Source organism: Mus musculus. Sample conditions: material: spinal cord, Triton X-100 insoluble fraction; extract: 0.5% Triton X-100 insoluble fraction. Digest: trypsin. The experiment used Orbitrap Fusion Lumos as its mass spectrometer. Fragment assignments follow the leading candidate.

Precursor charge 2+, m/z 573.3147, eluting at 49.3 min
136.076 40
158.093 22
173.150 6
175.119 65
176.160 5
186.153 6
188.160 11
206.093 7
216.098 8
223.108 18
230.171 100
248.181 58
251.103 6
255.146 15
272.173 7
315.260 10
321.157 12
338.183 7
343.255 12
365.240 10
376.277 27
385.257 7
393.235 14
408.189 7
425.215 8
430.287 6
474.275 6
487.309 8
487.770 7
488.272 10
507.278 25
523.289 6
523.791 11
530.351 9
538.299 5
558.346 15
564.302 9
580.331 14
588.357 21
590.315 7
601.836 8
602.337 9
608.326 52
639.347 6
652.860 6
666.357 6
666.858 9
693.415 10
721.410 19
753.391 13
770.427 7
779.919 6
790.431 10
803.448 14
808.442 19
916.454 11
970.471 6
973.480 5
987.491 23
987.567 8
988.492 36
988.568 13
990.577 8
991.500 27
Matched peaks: y1 +R (175.119), y2 +Y (338.183), y3 +S (425.215), y4 +I (538.299), y5 +T (639.347), y6 +N (753.391), b1 +[TMT6plex]-Y (393.235), b2 +N (507.278), b3 +T (608.326), b4 +I (721.410), b5 +S (808.442), y1-NH3 (158.093), y2-NH3 (321.157), y3-NH3 (408.189), b3-H2O (590.315), b5-H2O (790.431), a1 (365.240), a3 (580.331), a4 (693.415), prec-H2O(2+) (564.302), imm. Y (136.076), cleaved tag (230.171)
ID: [TMT6plex]-YNTISYR
Certainty: 99%
Not ruled out: -
Modified residues: a TMT 6/10/11-plex tag on the N-terminus | Molecular formula: C49[13C]4H81N12[15N]O15 | Monoisotopic mass: 1144.6080 Da | Mass error: +6.0 ppm | Matched intensity: 48% | Bonds covered: 6 of 6 | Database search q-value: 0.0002 | Organism: Mus musculus | Neutral mass: 1144.615 Da
Probably mixed in: [TMT6plex]-ISGAPDK[TMT6plex] (2+, m/z 573.35): y1 (376.277), b2 (430.287), b3 (487.309), b4 (558.346), y3 (588.357), b6 (770.427), y6 (803.448)